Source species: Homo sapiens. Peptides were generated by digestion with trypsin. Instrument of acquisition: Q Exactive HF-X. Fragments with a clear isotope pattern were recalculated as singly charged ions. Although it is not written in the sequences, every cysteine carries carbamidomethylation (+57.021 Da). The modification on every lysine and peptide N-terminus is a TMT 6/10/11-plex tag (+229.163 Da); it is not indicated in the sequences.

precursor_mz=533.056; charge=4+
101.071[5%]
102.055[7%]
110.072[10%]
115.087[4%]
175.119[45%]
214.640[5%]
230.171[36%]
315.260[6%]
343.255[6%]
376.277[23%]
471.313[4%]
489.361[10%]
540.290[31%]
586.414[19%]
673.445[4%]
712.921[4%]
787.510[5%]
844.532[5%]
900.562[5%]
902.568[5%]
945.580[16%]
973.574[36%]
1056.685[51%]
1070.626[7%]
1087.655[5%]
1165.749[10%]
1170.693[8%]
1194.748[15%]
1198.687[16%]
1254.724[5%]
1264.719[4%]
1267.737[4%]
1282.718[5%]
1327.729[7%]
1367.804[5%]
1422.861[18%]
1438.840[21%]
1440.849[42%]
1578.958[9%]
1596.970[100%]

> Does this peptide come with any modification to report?
No, none to report.

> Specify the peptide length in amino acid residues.
Number of residues: 13.

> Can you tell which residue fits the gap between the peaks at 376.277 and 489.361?
Measured gap 113.084 versus residue mass 113.084: a match to leucine or isoleucine (L/I).

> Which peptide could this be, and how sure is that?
{"KAEGEPQEESPLK": "99%"}

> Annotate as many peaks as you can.
imm Q at 101.071, imm E at 102.055, whole tag at 230.171, y1 at 376.277, y2 at 489.361, y3 at 586.414, y4 at 673.445, b3 at 787.510, b4 at 844.532, a5 at 945.580, b5 at 973.574, b6 at 1070.626, a7 at 1170.693, b7 at 1198.687, b8 at 1327.729

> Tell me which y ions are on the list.
y1, y2, y3 and y4.

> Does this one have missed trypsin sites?
After K1; 1 in total.